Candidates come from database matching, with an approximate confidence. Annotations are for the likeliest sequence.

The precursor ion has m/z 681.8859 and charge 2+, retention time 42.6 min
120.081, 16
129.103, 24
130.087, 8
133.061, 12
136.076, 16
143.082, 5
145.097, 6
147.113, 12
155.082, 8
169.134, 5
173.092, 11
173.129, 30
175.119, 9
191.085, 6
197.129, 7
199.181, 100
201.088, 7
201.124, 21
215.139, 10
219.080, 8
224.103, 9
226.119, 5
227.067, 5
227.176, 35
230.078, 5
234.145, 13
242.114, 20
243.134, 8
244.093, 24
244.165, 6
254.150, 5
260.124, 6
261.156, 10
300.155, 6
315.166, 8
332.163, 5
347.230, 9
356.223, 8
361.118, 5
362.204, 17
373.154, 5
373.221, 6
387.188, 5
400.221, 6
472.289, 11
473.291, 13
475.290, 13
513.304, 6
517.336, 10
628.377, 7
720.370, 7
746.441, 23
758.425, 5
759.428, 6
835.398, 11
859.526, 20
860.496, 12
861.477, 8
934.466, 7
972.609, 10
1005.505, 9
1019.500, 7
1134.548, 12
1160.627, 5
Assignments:
| m/z | ion |
|---|---|
| 129.103 | y1-H2O+ |
| 130.087 | y1-NH3+ |
| 145.097 | a2+ |
| 147.113 | y1+ |
| 155.082 | b2-H2O+ |
| 173.092 | b2+ |
| 234.145 | y2+ |
| 242.114 | b3-H2O+ |
| 260.124 | b3+ |
| 332.163 | internal-SML |
| 347.230 | y3+ |
| 373.154 | b4-H2O+ |
| 400.221 | internal-ITQG |
| 517.336 | y5+ |
| 746.441 | y7+ |
| 859.526 | y8+ |
| 972.609 | y9+ |
Rank 1: ATSMLITQGLISK
Reliability: 99%
Modified residues: none | Elemental formula: C59H107N15O19S | Theoretical neutral mass: 1361.7588 Da | Error: -1.2 ppm | Intensity explained: 26% | Backbone bonds with an ion: 9 of 12 | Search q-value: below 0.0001 | Observed mass: 1361.757 Da | Cleavage: one end was not made by the enzyme | Stretches of unproven order: A1-T2, T7-Q8, G9-L10

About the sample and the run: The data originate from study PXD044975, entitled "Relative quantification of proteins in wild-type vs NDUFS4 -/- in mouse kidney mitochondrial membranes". The sample derives from Mus musculus. Experimental condition: material: kidney mitochondrial membranes; genotype: wild type; health: healthy; time: age 4-5 weeks. Digestion protease: trypsin. Run on Q Exactive HF, fragmented with HCD.